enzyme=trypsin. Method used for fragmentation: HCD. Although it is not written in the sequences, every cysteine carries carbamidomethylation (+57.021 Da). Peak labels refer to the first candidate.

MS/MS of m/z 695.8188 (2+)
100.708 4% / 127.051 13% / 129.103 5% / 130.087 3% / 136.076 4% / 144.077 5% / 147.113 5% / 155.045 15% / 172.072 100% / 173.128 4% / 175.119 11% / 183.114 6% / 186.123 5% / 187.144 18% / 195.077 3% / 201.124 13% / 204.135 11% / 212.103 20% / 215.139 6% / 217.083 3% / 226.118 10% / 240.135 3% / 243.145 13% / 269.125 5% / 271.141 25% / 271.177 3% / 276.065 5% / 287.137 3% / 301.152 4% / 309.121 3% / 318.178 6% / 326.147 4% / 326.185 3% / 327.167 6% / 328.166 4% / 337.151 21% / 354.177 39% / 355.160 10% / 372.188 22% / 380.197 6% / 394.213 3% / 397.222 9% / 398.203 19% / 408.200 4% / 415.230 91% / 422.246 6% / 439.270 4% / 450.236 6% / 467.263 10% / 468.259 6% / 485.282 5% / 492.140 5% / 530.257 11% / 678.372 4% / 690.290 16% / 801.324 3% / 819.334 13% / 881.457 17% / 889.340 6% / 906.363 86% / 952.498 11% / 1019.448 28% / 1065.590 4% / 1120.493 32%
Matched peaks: [(147.113, "y1"), (204.135, "y2"), (318.178, "y3"), (415.230, "y4"), (530.257, "y5"), (690.290, "y6"), (819.334, "y7"), (906.363, "y8"), (1019.448, "y9"), (1120.493, "y10"), (172.072, "b2"), (271.141, "b3"), (372.188, "b4"), (129.103, "y1-H2O"), (130.087, "y1-NH3"), (186.123, "y2-H2O"), (301.152, "y3-NH3"), (397.222, "y4-H2O"), (398.203, "y4-NH3"), (801.324, "y7-H2O"), (889.340, "y8-NH3"), (155.045, "b2-NH3"), (354.177, "b4-H2O"), (355.160, "b4-NH3"), (467.263, "b5-H2O"), (144.077, "a2"), (243.145, "a3"), (173.128, "int. VT-CO"), (183.114, "int. VT-H2O"), (187.144, "int. TI-CO"), (201.124, "int. VT"), (212.103, "int. PN"), (215.139, "int. TI"), (217.083, "int. SE"), (269.125, "int. PNG"), (276.065, "int. CD"), (492.140, "int. SECD")]
Plausible peptides: {"GNVTISECDPNGK": "99%"}
PTMs: only the fixed ones | Molecular formula: C55H91N17O23S | Precursor error: +2.6 ppm | Precursor neutral mass: 1389.623 Da